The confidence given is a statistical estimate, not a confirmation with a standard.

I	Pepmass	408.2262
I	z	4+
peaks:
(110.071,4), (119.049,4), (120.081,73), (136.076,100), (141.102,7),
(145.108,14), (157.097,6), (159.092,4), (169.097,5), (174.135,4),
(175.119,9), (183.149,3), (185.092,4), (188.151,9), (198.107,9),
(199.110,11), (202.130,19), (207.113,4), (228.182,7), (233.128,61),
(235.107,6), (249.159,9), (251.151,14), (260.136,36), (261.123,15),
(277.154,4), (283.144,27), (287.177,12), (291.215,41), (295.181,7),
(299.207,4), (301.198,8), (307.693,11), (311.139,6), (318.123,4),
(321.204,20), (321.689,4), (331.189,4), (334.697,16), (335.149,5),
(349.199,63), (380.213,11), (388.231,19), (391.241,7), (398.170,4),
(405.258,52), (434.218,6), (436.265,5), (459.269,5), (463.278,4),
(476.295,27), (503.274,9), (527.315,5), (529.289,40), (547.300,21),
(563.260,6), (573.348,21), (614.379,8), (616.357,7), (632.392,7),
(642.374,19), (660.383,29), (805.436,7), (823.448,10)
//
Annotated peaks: 291.215 -> y1 | 405.258 -> y2 | 476.295 -> y3 | 573.348 -> y4 | 287.177 -> y4^2 | 202.130 -> b1 | 349.199 -> b2 | 547.300 -> b4 | 660.383 -> b5 | 823.448 -> b6 | 388.231 -> y2-NH3 | 459.269 -> y3-NH3 | 321.689 -> y5-H2O^2 | 331.189 -> b2-H2O | 529.289 -> b4-H2O | 642.374 -> b5-H2O | 805.436 -> b6-H2O | 174.135 -> a1 | 321.204 -> a2 | 632.392 -> a5 | 141.102 -> internal PA-CO | 157.097 -> internal SP-CO | 169.097 -> internal PA | 185.092 -> internal SP | 207.113 -> internal FS-CO | 235.107 -> internal FS | 249.159 -> internal IY-CO | 277.154 -> internal IY | 283.144 -> internal YF-CO | 311.139 -> internal YF | 398.170 -> internal YFS | 120.081 -> Imm-F | 136.076 -> Imm-Y | 145.108 -> intact tag
Peptide: [+144.1021]-GFPTIYFSPANK[+144.1021], probability 0.98
Calculated monoisotopic mass: 1628.8806 Da
Error: -3.0 ppm
Bond coverage: 9 of 11
Protein match: Protein disulfide-isomerase A3 (Pdia3, P27773)
Location: 449-460
Taxon: Mus musculus
Residues the ladder does not order: P3-T4, F7-S8

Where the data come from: Sample source (organism): Mus musculus. Sample conditions: material: sperm; itraq mix: Cmtm4 knockout and wild type. The digestion used trypsin. The spectra were recorded on Q Exactive.